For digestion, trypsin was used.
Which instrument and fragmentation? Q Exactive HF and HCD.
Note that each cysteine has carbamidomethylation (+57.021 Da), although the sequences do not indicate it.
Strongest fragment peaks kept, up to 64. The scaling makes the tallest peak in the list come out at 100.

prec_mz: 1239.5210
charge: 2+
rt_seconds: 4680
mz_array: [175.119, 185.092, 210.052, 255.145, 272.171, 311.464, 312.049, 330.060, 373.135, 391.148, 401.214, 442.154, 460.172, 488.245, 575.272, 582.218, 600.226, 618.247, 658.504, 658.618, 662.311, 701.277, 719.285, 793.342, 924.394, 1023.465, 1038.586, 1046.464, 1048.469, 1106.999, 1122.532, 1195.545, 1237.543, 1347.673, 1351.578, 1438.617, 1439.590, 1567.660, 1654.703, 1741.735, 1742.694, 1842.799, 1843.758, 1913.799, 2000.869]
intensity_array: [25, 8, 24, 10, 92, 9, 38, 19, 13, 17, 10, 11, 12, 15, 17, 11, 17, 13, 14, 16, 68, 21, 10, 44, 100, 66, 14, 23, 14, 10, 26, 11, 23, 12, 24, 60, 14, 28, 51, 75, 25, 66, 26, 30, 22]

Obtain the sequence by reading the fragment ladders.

The precursor sits at m/z 1239.5210 with charge 2+, so the neutral mass is 2477.027 Da.

Here is the y series, read from the C-terminus and starting from water plus a proton (19.018):
y1 175.119: +156.101 = R
y2 272.171: +97.052 = P
y3 401.214: +129.043 = E
y4 488.245: +87.031 = S
y5 575.272: +87.027 = S
y6 662.311: +87.039 = S
y7 793.342: +131.031 = M
y8 924.394: +131.052 = M
y9 1023.465: +99.071 = V
y10 1122.532: +99.067 = V
y11 1237.543: +115.011 = D
y12 1351.578: +114.035 = N
y13 1438.617: +87.039 = S
y14 1567.660: +129.043 = E
y15 1654.703: +87.043 = S
y16 1741.735: +87.032 = S
y17 1842.799: +101.064 = T
y19 2000.869: +158.070 = tentatively A + S, or G + T, order unknown
From the end of the y ladder to the whole peptide (MH+): 477.17 = a gap of unknown composition

That gives <gap 477.17><gap 158.070>TSSESNDVVMMSSSEPR; these steps do not settle the rest.

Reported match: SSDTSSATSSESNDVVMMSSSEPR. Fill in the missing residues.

477.17 = SSDTS (calculated 477.171)
158.070 = SA (calculated 158.069)
Total: 2477.017 Da calculated, 2477.027 Da from the precursor.

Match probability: 99%
Assignments: {"175.119": "y1", "255.145": "y2-NH3", "272.171": "y2", "373.135": "b4-H2O", "391.148": "b4", "401.214": "y3", "460.172": "b5-H2O", "488.245": "y4", "575.272": "y5", "618.247": "b7-H2O", "662.311": "y6", "719.285": "b8-H2O", "793.342": "y7", "924.394": "y8", "1023.465": "y9", "1122.532": "y10", "1237.543": "y11", "1351.578": "y12", "1438.617": "y13", "1567.660": "y14", "1654.703": "y15", "1741.735": "y16", "1842.799": "y17", "1913.799": "y18", "2000.869": "y19"}